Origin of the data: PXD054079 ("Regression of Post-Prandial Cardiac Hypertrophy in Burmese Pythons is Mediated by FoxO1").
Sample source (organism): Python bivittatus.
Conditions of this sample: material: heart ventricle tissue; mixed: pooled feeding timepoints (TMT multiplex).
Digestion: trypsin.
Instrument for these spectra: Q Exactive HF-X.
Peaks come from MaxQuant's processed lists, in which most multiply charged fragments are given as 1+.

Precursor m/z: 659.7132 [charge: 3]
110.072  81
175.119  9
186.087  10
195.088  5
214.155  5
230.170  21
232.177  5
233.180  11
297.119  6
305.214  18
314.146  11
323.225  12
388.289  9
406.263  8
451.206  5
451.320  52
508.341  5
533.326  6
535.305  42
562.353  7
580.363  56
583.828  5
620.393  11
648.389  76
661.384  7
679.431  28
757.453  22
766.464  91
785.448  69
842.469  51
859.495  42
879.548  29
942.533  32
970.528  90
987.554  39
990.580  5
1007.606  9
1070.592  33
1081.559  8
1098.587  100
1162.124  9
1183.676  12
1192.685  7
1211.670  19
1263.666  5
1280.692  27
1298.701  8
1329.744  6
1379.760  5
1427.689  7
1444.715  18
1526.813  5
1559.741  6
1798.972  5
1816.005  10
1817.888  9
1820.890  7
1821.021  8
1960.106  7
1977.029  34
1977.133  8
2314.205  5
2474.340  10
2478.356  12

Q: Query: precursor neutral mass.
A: The m/z less the proton mass (1.00728), all multiplied by 3, is 1976.118 Da.

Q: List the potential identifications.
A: (tmtpro)-TELHGQQISVEK(tmtpro)
How sure: confident

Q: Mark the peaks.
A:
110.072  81 [immonium H]
175.119  9 [?]
186.087  10 [GQ internal]
195.088  5 [HG internal]
214.155  5 [?]
230.170  21 [?]
232.177  5 [?]
233.180  11 [?]
297.119  6 [?]
305.214  18 [intact tag]
314.146  11 [GQQ internal]
323.225  12 [?]
388.289  9 [?]
406.263  8 [b1]
451.206  5 [HGQQ internal]
451.320  52 [y1]
508.341  5 [?]
533.326  6 [?]
535.305  42 [b2]
562.353  7 [y2-H2O]
580.363  56 [y2]
583.828  5 [?]
620.393  11 [a3]
648.389  76 [b3]
661.384  7 [?]
679.431  28 [y3]
757.453  22 [a4]
766.464  91 [y4]
785.448  69 [b4]
842.469  51 [b5]
859.495  42 [?]
879.548  29 [y5]
942.533  32 [a6]
970.528  90 [b6]
987.554  39 [?]
990.580  5 [y6-NH3]
1007.606  9 [y6]
1070.592  33 [a7]
1081.559  8 [b7-NH3]
1098.587  100 [b7]
1162.124  9 [?]
1183.676  12 [a8]
1192.685  7 [y8]
1211.670  19 [b8]
1263.666  5 [?]
1280.692  27 [b9-H2O]
1298.701  8 [b9]
1329.744  6 [y9]
1379.760  5 [b10-H2O]
1427.689  7 [?]
1444.715  18 [?]
1526.813  5 [b11]
1559.741  6 [?]
1798.972  5 [?]
1816.005  10 [?]
1817.888  9 [?]
1820.890  7 [?]
1821.021  8 [?]
1960.106  7 [?]
1977.029  34 [?]
1977.133  8 [precursor]
2314.205  5 [?]
2474.340  10 [?]
2478.356  12 [?]

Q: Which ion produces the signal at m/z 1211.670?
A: m/z 1211.670 represents b8, namely the first 8 residues (TELHGQQI), charge 1+.

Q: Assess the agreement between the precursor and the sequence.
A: Error -0.5 ppm vs. calculated m/z 659.7135.

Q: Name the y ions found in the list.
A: y1, y2, y3, y4, y5, y6, y8 and y9.